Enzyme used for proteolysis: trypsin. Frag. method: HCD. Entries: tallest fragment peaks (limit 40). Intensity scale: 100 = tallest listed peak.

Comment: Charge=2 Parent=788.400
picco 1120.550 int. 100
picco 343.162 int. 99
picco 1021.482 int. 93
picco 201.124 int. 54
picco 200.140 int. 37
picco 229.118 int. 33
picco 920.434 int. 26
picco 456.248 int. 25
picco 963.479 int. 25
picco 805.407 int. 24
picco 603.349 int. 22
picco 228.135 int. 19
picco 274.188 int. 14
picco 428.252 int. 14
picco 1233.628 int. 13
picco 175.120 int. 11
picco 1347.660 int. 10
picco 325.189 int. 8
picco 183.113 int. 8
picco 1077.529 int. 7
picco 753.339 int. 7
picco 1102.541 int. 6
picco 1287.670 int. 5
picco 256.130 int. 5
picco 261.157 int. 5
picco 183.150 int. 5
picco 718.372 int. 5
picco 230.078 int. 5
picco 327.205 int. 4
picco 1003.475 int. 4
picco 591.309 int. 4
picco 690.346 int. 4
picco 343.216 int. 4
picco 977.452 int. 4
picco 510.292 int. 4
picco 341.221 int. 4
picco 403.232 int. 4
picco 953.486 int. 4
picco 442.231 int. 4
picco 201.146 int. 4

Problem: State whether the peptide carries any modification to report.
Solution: No, none.

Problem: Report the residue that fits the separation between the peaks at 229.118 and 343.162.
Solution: The interval measures 114.044 and matches asparagine (N), residue mass 114.043.

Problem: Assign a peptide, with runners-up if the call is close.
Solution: DINIVTDSDSIEVR (prob. 99%)

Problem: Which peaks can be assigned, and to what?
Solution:
mz,ion
175.120,y1
274.188,y2
403.232,y3
603.349,y5
718.372,y6
805.407,y7
920.434,y8
1021.482,y9
1120.550,y10
1233.628,y11
229.118,b2
343.162,b3
456.248,b4
1003.475,y9-H2O
1102.541,y10-H2O
201.124,a2
428.252,a4
200.140,IN-CO internal
228.135,IN internal
327.205,NIV internal
341.221,INI internal